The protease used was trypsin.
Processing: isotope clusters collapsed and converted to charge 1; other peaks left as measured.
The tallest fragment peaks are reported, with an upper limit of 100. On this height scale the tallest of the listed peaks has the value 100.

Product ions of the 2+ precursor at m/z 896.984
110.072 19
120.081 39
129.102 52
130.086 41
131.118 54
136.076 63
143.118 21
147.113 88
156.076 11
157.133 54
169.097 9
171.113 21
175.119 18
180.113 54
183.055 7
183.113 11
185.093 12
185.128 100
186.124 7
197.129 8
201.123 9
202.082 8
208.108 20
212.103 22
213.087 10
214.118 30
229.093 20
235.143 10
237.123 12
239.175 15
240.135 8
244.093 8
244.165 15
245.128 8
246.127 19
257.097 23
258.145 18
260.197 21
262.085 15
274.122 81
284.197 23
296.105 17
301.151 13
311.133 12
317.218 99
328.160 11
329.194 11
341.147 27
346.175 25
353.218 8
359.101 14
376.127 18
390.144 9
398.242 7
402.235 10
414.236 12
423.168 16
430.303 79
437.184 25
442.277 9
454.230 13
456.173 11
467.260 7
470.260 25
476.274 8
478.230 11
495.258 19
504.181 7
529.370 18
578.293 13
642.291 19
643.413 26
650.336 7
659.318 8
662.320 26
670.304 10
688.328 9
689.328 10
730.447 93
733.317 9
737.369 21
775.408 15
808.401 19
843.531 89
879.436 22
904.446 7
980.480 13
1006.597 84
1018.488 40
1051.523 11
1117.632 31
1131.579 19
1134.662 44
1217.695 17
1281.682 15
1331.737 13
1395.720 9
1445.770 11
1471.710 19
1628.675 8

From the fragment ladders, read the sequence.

Precursor neutral mass is 1791.953 Da (m/z 896.984, charge state 2+).

y ions: C-terminus first, starting mass water plus a proton (19.018):
y1 147.113: +128.095 = K
y2 260.197: +113.084 = L/I
y3 317.218: +57.021 = G
y4 430.303: +113.085 = L/I
y5 529.370: +99.067 = V
y6 643.413: +114.043 = N
y7 730.447: +87.034 = S
y8 843.531: +113.084 = L/I
y9 1006.597: +163.066 = Y
y11 1281.682: +275.085 = a gap consistent with M(+15.99) + Q
y12 1395.720: +114.038 = N
From the final y ion to the full peptide (MH+): 397.24 = an unresolved gap

b fragments, read from the N-terminus, starting with one proton (1.007):
b2 185.128: +184.121 = a gap consistent with A + L/I
b3 284.197: +99.069 = V
b4 398.242: +114.045 = N
b6 659.318: +261.076 = a gap consistent with C(+57.02) + T, or M(+15.99) + N

The complement of y 1281.682 lies 147.03 from b 659.318: M(+15.99)
The complement of y 1006.597 lies 128.05 from b 659.318: Q

Result: {184.121}VNNM(+15.99)QYLSNVLGLK, incomplete where a mass is shown. I and L are not distinguished.

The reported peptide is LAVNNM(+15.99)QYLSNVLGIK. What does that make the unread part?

184.121 Da is LA, whose residues add up to 184.121.
Peptide mass: 1791.955 Da (calculated).

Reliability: confident
Interpreted peaks: 147.11 = y1, 260.20 = y2, 317.22 = y3, 430.30 = y4, 529.37 = y5, 643.41 = y6, 730.45 = y7, 843.53 = y8, 1006.60 = y9, 1281.68 = y11, 1395.72 = y12, 185.13 = b2, 284.20 = b3, 398.24 = b4, 659.32 = b6, 129.10 = y1-H2O, 130.09 = y1-NH3, 1117.63 = y10-NH3, 1217.70 = y11-CH4SO, 1331.74 = y12-CH4SO, 1445.77 = y13-CH4SO, 495.26 = b5-NH3, 642.29 = b6-NH3, 157.13 = a2, 143.12 = int(AV-CO), 171.11 = int(AV), 183.11 = int(LS-H2O), 186.12 = int(VN-CO), 201.12 = int(LS), 202.08 = int(SN), 214.12 = int(VN), 229.09 = int(NN), 262.09 = int(NM(+15.99)), 301.15 = int(SNV), 328.16 = int(VNN), 376.13 = int(NNM(+15.99)), 390.14 = int(NM(+15.99)Q), 414.24 = int(LSNV), 478.23 = int(YLSN), 136.08 = imm(Y)